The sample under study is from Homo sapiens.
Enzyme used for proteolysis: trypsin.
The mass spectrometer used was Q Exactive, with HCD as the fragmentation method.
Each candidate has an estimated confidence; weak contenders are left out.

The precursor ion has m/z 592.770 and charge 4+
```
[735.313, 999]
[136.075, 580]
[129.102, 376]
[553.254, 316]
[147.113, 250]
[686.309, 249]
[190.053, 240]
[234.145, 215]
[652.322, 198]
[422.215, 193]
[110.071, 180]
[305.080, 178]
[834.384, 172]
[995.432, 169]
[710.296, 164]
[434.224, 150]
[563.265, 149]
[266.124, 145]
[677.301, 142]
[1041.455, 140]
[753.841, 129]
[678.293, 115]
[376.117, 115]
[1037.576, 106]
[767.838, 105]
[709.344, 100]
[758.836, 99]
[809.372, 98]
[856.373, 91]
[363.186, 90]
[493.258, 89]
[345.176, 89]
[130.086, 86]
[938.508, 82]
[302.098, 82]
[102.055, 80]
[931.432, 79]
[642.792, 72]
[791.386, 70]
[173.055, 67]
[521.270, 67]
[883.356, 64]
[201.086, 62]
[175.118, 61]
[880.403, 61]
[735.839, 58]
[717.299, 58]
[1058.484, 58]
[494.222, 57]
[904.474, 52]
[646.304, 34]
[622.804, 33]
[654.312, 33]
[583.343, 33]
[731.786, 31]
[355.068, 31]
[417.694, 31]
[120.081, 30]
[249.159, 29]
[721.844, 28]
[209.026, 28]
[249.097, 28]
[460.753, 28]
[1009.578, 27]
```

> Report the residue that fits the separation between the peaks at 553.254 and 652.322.
The spacing of 99.068 matches valine (V), whose residue mass is 99.068.

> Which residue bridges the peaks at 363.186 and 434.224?
Measured gap 71.038 versus residue mass 71.037: a match to alanine (A).

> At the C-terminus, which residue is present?
Residue: lysine (K).

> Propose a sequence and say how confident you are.
- HQGVMVGM[Oxidation]GQKDSYVGDEAQ[Deamidated]SK, 99%

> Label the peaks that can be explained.
immonium E 102.055
immonium H 110.071
y1-H2O 129.102
y1-NH3 130.086
immonium Y 136.075
y1 147.113
int(GD) 173.055
int(EA) 201.086
y2 234.145
b2-NH3 249.097
b2 266.124
int(GDE) 302.098
y3-H2O 345.176
y3 363.186
y8²⁺ 417.694
b4 422.215
y4 434.224
int(KDSY) 494.222
b5 553.254
y5 563.265
b12²⁺ 642.792
b6 652.322
b13-H2O²⁺ 677.301
y6 678.293
b13²⁺ 686.309
b7 709.344
y7-H2O 717.299
y7 735.313
b14-H2O²⁺ 758.836
b14²⁺ 767.838
y8 834.384
b8 856.373
b10 1041.455

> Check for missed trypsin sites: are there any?
No cut occurred after K11, so the count is 1.

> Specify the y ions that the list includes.
y1, y2, y3, y4, y5, y6, y7 and y8.

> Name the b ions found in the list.
b2, b4, b5, b6, b7, b8, b10, b12, b13 and b14.